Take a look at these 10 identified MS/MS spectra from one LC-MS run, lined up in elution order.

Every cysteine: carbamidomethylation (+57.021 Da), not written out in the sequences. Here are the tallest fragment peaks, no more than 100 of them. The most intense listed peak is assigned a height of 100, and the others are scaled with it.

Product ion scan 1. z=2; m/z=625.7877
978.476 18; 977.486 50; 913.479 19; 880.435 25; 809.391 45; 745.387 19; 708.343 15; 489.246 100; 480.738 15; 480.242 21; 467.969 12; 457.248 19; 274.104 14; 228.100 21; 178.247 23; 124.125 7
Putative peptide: DGTPATM[Oxidation]SQQAK, probable, 90%
Ion assignments:
mz,ion
274.104,b3
457.248,y4-NH3
480.242,y9-H2O²⁺
480.738,y9-NH3²⁺
489.246,y9²⁺
708.343,y6
809.391,y7
880.435,y8
913.479,y9-CH4SO
977.486,y9

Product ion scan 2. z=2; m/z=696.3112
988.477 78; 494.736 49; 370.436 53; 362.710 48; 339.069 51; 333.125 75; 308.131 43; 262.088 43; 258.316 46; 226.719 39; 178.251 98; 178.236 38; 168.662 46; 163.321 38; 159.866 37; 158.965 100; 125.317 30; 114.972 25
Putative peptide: TCAAPQQGQM[Oxidation]QR, probable, 90%
Ion assignments:
mz,ion
262.088,b2
333.125,b3
494.736,y8²⁺
988.477,y8

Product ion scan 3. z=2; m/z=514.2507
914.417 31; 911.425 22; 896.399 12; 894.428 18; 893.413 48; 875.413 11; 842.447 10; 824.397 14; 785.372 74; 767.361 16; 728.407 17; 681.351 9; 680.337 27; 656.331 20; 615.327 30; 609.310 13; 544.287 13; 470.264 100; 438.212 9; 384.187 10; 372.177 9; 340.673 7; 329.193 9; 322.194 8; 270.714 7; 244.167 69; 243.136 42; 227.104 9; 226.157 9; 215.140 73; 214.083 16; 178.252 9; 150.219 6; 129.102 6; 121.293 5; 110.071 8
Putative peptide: LEEADPEPK, secure, 99%
Ion assignments:
mz,ion
129.102,y1-H2O
215.140,a2
226.157,y2-H2O
227.104,PE internal
243.136,b2
244.167,y2
372.177,b3
384.187,y7-H2O²⁺
470.264,y4
656.331,y6
767.361,y7-H2O
785.372,y7
896.399,y8-H2O
914.417,y8
Probably co-isolated: SPNLASQPGR (2+, m/z 513.77): y3 329.193, y5 544.287, y6 615.327, y7 728.407

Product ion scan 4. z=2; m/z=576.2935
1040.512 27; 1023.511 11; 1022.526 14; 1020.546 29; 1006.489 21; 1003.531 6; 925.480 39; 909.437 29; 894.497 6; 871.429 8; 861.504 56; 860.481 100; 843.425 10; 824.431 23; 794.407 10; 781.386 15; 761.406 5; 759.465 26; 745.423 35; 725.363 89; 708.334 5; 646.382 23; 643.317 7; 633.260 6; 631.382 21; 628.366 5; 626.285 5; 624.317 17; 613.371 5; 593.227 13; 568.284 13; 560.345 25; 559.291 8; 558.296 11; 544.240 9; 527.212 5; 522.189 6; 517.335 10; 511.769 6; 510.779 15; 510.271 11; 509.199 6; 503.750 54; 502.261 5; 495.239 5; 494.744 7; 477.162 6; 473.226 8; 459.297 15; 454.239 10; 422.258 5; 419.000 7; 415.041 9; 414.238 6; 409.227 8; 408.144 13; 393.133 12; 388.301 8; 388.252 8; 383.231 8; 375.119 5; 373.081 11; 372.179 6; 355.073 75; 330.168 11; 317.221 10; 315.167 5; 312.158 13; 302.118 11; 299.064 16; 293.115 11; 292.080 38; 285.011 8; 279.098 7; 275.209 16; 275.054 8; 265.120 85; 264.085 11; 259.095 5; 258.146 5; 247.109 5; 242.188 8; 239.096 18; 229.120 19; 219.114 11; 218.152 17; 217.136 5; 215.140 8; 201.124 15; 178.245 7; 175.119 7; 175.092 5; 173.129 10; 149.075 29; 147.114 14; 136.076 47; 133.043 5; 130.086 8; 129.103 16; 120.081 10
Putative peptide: MCTIEELKK, probable, 90%
Ion assignments:
mz,ion
129.103,y1-H2O
130.086,y1-NH3
133.043,imm. C(cam)
147.114,y1
264.085,a2
275.209,y2
292.080,b2
375.119,b3-H2O
393.133,b3
502.261,y8-NH3²⁺
510.779,y8²⁺
517.335,y4
628.366,y5-H2O
646.382,y5
759.465,y6
1020.546,y8

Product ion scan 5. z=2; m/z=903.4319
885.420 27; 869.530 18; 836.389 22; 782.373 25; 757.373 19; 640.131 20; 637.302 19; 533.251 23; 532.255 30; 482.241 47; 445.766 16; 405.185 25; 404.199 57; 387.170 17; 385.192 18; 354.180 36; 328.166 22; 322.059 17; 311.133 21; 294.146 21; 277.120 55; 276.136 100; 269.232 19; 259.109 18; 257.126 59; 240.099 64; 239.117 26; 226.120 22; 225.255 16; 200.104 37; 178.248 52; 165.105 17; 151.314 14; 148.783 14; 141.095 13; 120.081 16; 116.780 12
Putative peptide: FQQQPQQQTAQAQQF, probable, 90%
Ion assignments:
mz,ion
120.081,imm. F
259.109,b2-NH3
276.136,b2
277.120,y2-NH3
294.146,y2
328.166,QAQ internal
354.180,QQP internal
387.170,b3-NH3
404.199,b3
405.185,y3-NH3
482.241,QQQP internal
532.255,b4
757.373,b6
885.420,b7

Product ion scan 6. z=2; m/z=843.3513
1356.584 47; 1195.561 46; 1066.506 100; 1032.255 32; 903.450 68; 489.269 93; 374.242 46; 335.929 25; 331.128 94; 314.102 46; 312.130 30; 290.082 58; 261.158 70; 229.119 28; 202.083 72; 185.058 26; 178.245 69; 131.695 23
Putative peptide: SNECEYDAEVDLNK, secure, 99%
Ion assignments:
mz,ion
185.058,b2-NH3
202.083,b2
229.119,EV internal
261.158,y2
290.082,EC internal
314.102,b3-NH3
331.128,b3
374.242,y3
489.269,y4
903.450,y8
1066.506,y9
1195.561,y10

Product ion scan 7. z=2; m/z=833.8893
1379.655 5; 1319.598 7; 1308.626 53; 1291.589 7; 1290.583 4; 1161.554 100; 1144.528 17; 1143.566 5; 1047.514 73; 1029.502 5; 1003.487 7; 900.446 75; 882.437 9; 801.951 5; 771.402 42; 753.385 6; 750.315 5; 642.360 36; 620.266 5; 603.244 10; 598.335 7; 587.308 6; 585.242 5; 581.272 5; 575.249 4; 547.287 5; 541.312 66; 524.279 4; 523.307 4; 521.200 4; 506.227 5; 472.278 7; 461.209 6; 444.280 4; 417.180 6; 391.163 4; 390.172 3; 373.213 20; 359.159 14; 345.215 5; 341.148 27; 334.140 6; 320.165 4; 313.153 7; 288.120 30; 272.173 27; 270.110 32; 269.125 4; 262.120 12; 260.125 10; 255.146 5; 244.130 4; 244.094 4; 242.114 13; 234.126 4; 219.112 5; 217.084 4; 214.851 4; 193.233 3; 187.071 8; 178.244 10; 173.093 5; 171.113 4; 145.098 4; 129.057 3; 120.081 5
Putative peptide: ADTAFNFEETPATPR, secure, 99%
Ion assignments:
mz,ion
120.081,imm. F
145.098,TA-CO internal
173.093,TA internal
187.071,b2
217.084,DT internal
219.112,AF internal
234.126,FN-CO internal
255.146,y2-NH3
260.125,a3
262.120,FN internal
270.110,b3-H2O
272.173,y2
288.120,b3
341.148,b4-H2O
359.159,b4
391.163,NFE internal
506.227,b5
523.307,y5-H2O
524.279,y5-NH3
541.312,y5
603.244,b6-NH3
620.266,b6
642.360,y6
750.315,b7-NH3
753.385,y7-H2O
771.402,y7
882.437,y8-H2O
900.446,y8
1029.502,y9-H2O
1047.514,y9
1144.528,y10-NH3
1161.554,y10
1291.589,y11-NH3
1308.626,y11
1379.655,y12

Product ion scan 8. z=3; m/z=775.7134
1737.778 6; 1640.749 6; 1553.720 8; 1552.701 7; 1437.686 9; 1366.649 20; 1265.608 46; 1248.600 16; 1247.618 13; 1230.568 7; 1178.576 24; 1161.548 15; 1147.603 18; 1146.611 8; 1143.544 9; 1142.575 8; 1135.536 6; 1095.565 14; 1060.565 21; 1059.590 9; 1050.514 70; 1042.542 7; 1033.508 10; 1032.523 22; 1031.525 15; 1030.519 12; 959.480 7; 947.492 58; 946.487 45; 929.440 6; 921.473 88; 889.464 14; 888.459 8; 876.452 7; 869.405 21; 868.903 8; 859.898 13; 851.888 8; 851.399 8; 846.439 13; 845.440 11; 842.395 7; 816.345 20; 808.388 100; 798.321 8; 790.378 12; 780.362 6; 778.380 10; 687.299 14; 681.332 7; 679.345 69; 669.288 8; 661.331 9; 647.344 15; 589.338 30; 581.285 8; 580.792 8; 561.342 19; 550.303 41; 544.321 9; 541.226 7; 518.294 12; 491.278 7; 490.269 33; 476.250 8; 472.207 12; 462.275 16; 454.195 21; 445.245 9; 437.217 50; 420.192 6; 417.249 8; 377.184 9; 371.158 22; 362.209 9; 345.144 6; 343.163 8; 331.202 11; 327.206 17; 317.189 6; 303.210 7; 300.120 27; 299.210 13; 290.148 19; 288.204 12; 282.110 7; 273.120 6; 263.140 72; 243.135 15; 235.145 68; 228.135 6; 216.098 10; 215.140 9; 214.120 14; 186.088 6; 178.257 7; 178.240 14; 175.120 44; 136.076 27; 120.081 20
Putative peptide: VYVGGLPSDATSQELEEIFDR, secure, 99%
Ion assignments:
mz,ion
120.081,imm. F
136.076,imm. Y
175.120,y1
214.120,VGG internal
215.140,EL-CO internal
216.098,SQ internal
228.135,GGL internal
235.145,a2
243.135,EL internal
263.140,b2
273.120,y2-NH3
282.110,PSD-H2O internal
290.148,y2
300.120,PSD internal
327.206,VGGL internal
345.144,SQE internal
362.209,b3
371.158,PSDA internal
377.184,YVGG internal
420.192,y3-NH3
437.217,y3
472.207,PSDAT internal
476.250,b5
550.303,y4
561.342,a6
580.792,y9-H2O²⁺
589.338,b6
661.331,y5-H2O
679.345,y5
790.378,y6-H2O
808.388,y6
859.898,y15-H2O²⁺
868.903,y15²⁺
888.459,b9
921.473,y7
959.480,b10
1050.514,y8
1161.548,y9-NH3
1178.576,y9
1265.608,y10
1366.649,y11
1437.686,y12
Probably co-isolated: IPTVFSAEGQFSLGLEETELR (3+, m/z 775.07): y2 288.204, y3 417.249, y4 518.294, y5 647.344, b8 845.440, y7 889.464, y8 946.487, b10 1030.519, y10 1146.611

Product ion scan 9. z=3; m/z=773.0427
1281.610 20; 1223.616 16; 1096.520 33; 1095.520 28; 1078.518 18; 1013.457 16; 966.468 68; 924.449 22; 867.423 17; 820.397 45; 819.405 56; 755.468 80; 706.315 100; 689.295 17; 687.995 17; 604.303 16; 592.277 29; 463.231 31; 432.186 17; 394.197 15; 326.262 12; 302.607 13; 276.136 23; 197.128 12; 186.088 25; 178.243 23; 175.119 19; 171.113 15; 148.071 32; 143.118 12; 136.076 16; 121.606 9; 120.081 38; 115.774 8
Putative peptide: VAFQYLSDIGQEFLNENSSR, probable, 90%
Ion assignments:
mz,ion
120.081,imm. F
136.076,imm. Y
143.118,a2
171.113,b2
175.119,y1
186.088,GQ internal
276.136,FQ internal
463.231,y4
592.277,y5
689.295,y6-NH3
706.315,y6
819.405,y7
924.449,b8
966.468,y8
1095.520,y9
1096.520,y9 13C

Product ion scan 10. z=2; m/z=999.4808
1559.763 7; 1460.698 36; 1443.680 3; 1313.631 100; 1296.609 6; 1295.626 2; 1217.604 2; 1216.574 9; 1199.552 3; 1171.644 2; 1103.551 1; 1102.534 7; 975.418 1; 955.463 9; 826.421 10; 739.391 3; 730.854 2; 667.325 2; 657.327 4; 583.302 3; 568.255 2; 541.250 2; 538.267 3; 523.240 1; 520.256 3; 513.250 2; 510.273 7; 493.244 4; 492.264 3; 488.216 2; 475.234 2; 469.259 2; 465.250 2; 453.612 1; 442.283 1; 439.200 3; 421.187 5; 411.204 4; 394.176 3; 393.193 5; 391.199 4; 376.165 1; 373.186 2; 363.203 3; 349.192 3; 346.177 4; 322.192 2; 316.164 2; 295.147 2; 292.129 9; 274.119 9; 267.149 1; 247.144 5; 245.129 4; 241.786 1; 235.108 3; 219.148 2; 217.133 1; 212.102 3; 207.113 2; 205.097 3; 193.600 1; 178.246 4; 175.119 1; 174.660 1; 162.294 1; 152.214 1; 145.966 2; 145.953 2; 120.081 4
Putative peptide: FGSFVFPNFESGVNFFR, secure, 99%
Ion assignments:
mz,ion
120.081,imm. F
175.119,y1
205.097,b2
207.113,SF-CO internal
212.102,PN internal
217.133,FP-CO internal
219.148,FV-CO internal
235.108,SF internal
245.129,FP internal
247.144,FV internal
267.149,FF-CO internal
274.119,b3-H2O
292.129,b3
295.147,FF internal
322.192,y2
391.199,GSFV internal
411.204,a4
421.187,b4-H2O
439.200,b4
469.259,y3
488.216,PNFE internal
510.273,a5
520.256,b5-H2O
538.267,b5
583.302,y4
657.327,y11²⁺
667.325,b6-H2O
730.854,y12²⁺
739.391,y6
826.421,y7
955.463,y8
1102.534,y9
1199.552,y10-NH3
1216.574,y10
1295.626,y11-H2O
1296.609,y11-NH3
1313.631,y11
1443.680,y12-NH3
1460.698,y12
1559.763,y13

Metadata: Sample species: Caenorhabditis elegans. The study asks how two protective Pseudomonas isolates from the natural C. elegans microbiota change the host proteome. Wild-type worms were raised on peptone-free medium plates with lawns of P. lurida MYb11, P. fluorescens MYb115 or the control E. coli OP50, and were harvested as young adults, with four biological replicates per diet. Recorded for this sample: material: whole body; genotype: wild type; treatment: Pseudomonas lurida MYb11; time: 12 h post L4 (young adult); medium: peptone-free medium plates. Peptides were produced with trypsin as the protease. Fragment spectra were generated by HCD and measured on Orbitrap Fusion Lumos.